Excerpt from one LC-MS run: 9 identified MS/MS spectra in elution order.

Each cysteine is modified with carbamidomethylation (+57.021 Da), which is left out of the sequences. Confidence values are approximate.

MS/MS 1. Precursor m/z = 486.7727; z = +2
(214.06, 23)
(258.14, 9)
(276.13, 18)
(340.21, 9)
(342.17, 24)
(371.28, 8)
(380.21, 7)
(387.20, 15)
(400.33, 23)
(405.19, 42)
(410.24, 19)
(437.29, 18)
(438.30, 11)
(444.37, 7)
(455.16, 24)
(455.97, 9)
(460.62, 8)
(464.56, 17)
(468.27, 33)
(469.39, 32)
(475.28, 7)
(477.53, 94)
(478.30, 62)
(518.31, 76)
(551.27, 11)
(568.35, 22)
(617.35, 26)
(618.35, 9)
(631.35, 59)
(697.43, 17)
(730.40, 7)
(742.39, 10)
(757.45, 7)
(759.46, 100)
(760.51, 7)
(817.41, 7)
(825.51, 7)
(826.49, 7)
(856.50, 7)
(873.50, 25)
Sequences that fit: {"VNQILEEK": "near certain"}
Theoretical neutral mass: 971.5288 Da
Mass error: +2.1 ppm
Share of listed intensity explained: 67%
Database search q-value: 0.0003
Precursor neutral mass: 971.531 Da
Residues the ladder does not order: E7-K8
Marked peaks:
ion	m/z
b2	214.06
y2-H2O	258.14
y2	276.13
b3	342.17
y6++	380.21
y3-H2O	387.20
y3	405.19
b4-H2O or y7++	437.29
b4	455.16
b4 13C	455.97
precursor-H2O++	477.53
y4	518.31
b5-NH3	551.27
b5	568.35
y5	631.35
b6	697.43
y6-NH3	742.39
y6	759.46
y6 13C	760.51
y7-NH3	856.50
y7	873.50

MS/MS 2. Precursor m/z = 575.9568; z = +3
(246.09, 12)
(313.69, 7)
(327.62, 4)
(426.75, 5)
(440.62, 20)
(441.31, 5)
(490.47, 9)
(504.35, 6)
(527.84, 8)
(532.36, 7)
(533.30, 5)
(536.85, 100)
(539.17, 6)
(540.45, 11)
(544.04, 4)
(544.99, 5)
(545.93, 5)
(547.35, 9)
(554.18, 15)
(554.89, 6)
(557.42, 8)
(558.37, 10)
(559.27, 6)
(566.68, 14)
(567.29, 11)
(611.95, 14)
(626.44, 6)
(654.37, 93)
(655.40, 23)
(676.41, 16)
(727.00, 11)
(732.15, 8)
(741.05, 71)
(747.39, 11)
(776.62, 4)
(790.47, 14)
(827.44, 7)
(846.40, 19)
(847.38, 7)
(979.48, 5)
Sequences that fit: {"GGVRFHPEVNEEEVK": "near certain"}
Theoretical neutral mass: 1724.8482 Da
Mass error: +0.2 ppm
Share of listed intensity explained: 71%
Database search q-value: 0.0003
Precursor neutral mass: 1724.849 Da
Residues the ladder does not order: G1-H6, P7-E8
Marked peaks:
ion	m/z
y2	246.09
b8++	440.62
b9++	490.47
y4	504.35
y9++	536.85
b10++	547.35
b11++	611.95
a6	626.44
b6	654.37
b6 13C	655.40
b12++	676.41
b13++	741.05
y6	747.39
b14++	790.47
y7	846.40
y7 13C	847.38
b9	979.48

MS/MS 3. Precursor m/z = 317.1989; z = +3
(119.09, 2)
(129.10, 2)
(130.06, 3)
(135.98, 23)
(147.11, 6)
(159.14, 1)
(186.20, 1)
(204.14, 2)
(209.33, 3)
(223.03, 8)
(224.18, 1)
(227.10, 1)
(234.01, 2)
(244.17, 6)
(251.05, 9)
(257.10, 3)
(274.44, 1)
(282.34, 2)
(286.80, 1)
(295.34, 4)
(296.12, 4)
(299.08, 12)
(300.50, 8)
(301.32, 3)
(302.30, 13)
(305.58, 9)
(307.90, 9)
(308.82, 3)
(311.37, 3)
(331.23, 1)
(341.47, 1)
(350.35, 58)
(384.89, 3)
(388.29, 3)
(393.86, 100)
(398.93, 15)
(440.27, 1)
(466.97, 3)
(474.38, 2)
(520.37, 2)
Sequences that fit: {"YSVLRALK": "near certain"}
Theoretical neutral mass: 948.5757 Da
Mass error: -0.8 ppm
Share of listed intensity explained: 64%
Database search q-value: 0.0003
Precursor neutral mass: 948.575 Da
Residues the ladder does not order: V3-L4, R5-L7
Marked peaks:
ion	m/z
y1-H2O	129.10
y1-NH3	130.06
imm. Y	135.98
y1	147.11
a2 or b4-H2O++	223.03
y4++	244.17
b2	251.05
y6++	350.35
y7++	393.86

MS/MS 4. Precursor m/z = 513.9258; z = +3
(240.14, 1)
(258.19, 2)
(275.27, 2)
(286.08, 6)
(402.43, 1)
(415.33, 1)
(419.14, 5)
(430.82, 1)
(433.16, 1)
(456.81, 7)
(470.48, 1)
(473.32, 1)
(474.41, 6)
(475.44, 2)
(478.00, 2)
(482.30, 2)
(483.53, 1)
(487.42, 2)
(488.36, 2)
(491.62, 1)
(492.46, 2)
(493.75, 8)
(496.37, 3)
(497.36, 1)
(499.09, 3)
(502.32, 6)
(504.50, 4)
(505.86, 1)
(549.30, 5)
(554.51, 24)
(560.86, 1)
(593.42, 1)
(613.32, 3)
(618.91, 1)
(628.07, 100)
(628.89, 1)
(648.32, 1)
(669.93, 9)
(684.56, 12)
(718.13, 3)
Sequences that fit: {"DGLFCERIFGPTK": "near certain"}
Theoretical neutral mass: 1538.7551 Da
Mass error: +0.3 ppm
Share of listed intensity explained: 69%
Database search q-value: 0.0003
Precursor neutral mass: 1538.756 Da
Residues the ladder does not order: D1-G2, E6-I8, F9-K13
Marked peaks:
ion	m/z
a3	258.19
b3	286.08
y11+++	456.81
y8++	474.41
b8++	496.37
y5	549.30
y9++	554.51
y10++	628.07
y11++	684.56

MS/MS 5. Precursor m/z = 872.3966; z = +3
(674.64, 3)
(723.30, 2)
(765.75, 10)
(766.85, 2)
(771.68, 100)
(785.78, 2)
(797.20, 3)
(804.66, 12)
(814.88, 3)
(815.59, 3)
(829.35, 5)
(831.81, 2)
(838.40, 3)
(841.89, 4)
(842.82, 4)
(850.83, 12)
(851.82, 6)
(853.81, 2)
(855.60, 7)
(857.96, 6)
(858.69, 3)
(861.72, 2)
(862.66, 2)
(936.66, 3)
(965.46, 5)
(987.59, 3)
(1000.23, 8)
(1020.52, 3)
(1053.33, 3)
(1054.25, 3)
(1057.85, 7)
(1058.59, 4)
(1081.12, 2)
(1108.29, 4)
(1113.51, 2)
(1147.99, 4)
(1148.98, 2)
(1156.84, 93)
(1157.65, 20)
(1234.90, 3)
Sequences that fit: {"FGVPTDGAEIYVTHYPCIQCCK": "very likely"}
Theoretical neutral mass: 2614.1655 Da
Mass error: +1.0 ppm
Share of listed intensity explained: 62%
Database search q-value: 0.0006
Precursor neutral mass: 2614.168 Da
Residues the ladder does not order: F1-G2, P4-I10, Y11-Y15, P16-K22
Marked peaks:
ion	m/z
y19-H2O+++ or y19-NH3+++	765.75
y19+++	771.68
y20+++	804.66
y12++	814.88
y7	965.46
b10	987.59
y19++	1156.84

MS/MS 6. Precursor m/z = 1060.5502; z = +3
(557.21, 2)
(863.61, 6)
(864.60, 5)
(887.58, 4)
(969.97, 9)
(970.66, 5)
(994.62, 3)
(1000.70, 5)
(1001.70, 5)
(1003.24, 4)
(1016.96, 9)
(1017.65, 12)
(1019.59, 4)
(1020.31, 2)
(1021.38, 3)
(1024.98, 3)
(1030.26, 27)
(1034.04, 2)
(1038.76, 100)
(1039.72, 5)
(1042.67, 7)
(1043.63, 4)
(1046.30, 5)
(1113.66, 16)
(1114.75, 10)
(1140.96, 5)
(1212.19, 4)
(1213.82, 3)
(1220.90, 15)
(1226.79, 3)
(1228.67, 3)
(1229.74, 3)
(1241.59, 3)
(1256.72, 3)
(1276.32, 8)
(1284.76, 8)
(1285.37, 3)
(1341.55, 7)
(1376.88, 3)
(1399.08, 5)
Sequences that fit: {"YGYDIQCEIVGEDGIIKLPEPSSISLRK": "very likely"}
Theoretical neutral mass: 3178.6220 Da
Mass error: +2.1 ppm
Share of listed intensity explained: 30%
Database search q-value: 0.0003
Precursor neutral mass: 3178.629 Da
Residues the ladder does not order: Y1-Y3, E8-I9, G11-K17, P21-K28
Marked peaks:
ion	m/z
y8	887.58
y18++	969.97
y9	1016.96
y19++	1019.59
b18++	1034.04
y10	1113.66
y10 13C	1114.75
y21++	1140.96
y22++	1220.90
y11	1226.79
b10	1241.59
y23++	1284.76
y24++	1341.55
y25++	1399.08

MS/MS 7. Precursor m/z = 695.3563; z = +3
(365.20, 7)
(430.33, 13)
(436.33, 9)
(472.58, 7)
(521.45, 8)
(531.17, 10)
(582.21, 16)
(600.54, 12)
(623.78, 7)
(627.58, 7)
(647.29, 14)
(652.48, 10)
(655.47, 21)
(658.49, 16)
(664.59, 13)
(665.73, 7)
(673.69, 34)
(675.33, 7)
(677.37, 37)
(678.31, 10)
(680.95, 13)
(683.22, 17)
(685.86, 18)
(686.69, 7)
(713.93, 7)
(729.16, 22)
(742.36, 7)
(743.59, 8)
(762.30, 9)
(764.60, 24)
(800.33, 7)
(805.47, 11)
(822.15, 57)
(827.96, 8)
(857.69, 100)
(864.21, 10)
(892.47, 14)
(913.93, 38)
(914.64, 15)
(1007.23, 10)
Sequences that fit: {"AGEIADAFFNRSFLDPSVK": "near certain"}
Theoretical neutral mass: 2083.0375 Da
Mass error: +4.6 ppm
Share of listed intensity explained: 54%
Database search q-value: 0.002
Precursor neutral mass: 2083.047 Da
Residues the ladder does not order: G2-E3, N10-R11, L14-D15, P16-K19
Marked peaks:
ion	m/z
y4	430.33
y10++	582.21
y11++	655.47
y6	658.49
b13++	713.93
y12++	729.16
y13++	764.60
y7	805.47
y14++	822.15
b15++	827.96
y15++	857.69
y8	892.47
y16++	913.93
y18++	1007.23

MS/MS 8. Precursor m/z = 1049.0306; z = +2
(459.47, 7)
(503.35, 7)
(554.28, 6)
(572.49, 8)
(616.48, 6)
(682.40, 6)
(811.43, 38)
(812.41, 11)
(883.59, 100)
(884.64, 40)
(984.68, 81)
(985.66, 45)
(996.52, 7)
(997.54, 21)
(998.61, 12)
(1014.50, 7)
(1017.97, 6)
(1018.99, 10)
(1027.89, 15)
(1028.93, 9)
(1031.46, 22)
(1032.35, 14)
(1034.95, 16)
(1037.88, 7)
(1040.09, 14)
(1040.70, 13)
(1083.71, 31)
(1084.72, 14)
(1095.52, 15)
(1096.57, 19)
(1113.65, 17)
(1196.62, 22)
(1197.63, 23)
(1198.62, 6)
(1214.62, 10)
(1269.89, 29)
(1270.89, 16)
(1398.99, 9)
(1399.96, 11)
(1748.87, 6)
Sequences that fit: {"QPDTEQEWVTPGLLGDLAK": "very likely"}
Theoretical neutral mass: 2096.0426 Da
Mass error: +1.9 ppm
Share of listed intensity explained: 82%
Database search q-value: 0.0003
Precursor neutral mass: 2096.047 Da
Residues the ladder does not order: Q1-Q6, P11-L13, G15-K19
Marked peaks:
ion	m/z
y5	503.35
b5-NH3	554.28
y6	616.48
b6-NH3	682.40
b7-NH3	811.43
b7-NH3 13C	812.41
y9	883.59
y9 13C	884.64
y10	984.68
y10 13C	985.66
b8-H2O	996.52
b8-NH3	997.54
b8-NH3 13C	998.61
b8	1014.50
precursor-H2O++	1040.09
y11	1083.71
y11 13C	1084.72
b9-H2O	1095.52
b9-NH3	1096.57
b9	1113.65
b10-H2O	1196.62
b10-NH3	1197.63
b10-NH3 13C	1198.62
b10	1214.62
y12	1269.89
y12 13C	1270.89
y13	1398.99
b16-H2O	1748.87

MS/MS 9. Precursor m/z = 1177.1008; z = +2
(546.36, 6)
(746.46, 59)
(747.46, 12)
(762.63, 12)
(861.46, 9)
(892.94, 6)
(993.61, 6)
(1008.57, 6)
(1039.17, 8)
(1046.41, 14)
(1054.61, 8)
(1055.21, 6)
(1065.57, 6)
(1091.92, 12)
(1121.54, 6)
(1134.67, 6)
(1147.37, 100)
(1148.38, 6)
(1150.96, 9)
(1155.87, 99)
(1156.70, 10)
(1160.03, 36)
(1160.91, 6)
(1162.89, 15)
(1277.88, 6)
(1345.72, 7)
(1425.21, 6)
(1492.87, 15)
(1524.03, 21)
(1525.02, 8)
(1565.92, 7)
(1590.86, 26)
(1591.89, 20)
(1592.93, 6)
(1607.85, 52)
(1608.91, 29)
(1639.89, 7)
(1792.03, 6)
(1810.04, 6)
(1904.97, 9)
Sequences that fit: {"(pyro)-QSAQFGIDVFRIFDSLNWVK": "very likely"}
Theoretical neutral mass: 2352.1903 Da
Mass error: -1.4 ppm
Share of listed intensity explained: 45%
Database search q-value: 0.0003
Precursor neutral mass: 2352.187 Da
Residues the ladder does not order: Q1-D8, V9-F10, R11-I12, S15-L16, N17-W18, V19-K20
Marked peaks:
ion	m/z
y4	546.36
y6	746.46
y6 13C	747.46
y12++	762.63
y7	861.46
y8	1008.57
b18++	1054.61
y10	1277.88
b12	1345.72
b13	1492.87
y12	1524.03
y12 13C	1525.02
b14-NH3	1590.86
b14-NH3 13C	1591.89
b14	1607.85
b14 13C	1608.91
y15-NH3	1792.03
b17-NH3	1904.97

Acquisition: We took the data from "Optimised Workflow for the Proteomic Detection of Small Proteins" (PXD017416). The sample material stems from Bacillus subtilis subsp. subtilis str. 168. The proteins had been digested by trypsin. Fragment ions were generated by CID. Low-resolution MS/MS; allow 0.5 m/z on fragment masses.